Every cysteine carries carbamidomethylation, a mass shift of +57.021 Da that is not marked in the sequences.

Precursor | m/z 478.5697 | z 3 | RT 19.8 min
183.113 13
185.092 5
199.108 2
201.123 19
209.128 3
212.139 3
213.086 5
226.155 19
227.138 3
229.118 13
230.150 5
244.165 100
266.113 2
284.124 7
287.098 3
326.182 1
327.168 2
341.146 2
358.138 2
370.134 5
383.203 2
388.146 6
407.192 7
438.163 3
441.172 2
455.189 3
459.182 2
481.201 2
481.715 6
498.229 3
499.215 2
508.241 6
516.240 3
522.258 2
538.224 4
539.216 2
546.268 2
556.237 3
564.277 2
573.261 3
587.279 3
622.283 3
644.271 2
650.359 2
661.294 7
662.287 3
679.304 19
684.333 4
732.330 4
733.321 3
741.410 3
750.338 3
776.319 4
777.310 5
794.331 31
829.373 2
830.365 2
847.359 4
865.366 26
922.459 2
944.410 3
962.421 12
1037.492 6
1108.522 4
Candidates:
* IDPAS[+27.9949]GNTKYDPK [75%]
* IDPASGNTK[+27.9949]YDPK [10%]
Positional isomers that this scan does not fully resolve.
Marked peaks (first sequence):
- 244.165: y2
- 522.258: y4
- 650.359: y5
- 922.459: y8
- 1037.492: y9
- 1108.522: y10
- 229.118: b2
- 226.155: y2-H2O
- 227.138: y2-NH3
- 201.123: a2
- 284.124: internal-DPA
- 287.098: internal-S[+27.9949]GN
- 341.146: internal-PAS[+27.9949]G
- 358.138: internal-AS[+27.9949]GN
- 388.146: internal-S[+27.9949]GNT
- 407.192: internal-KYD
- 455.189: internal-PAS[+27.9949]GN
- 508.241: internal-TKYD
- 556.237: internal-PAS[+27.9949]GNT

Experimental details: Digestion was done with trypsin. Precursors were fragmented using HCD; instrument: Q Exactive.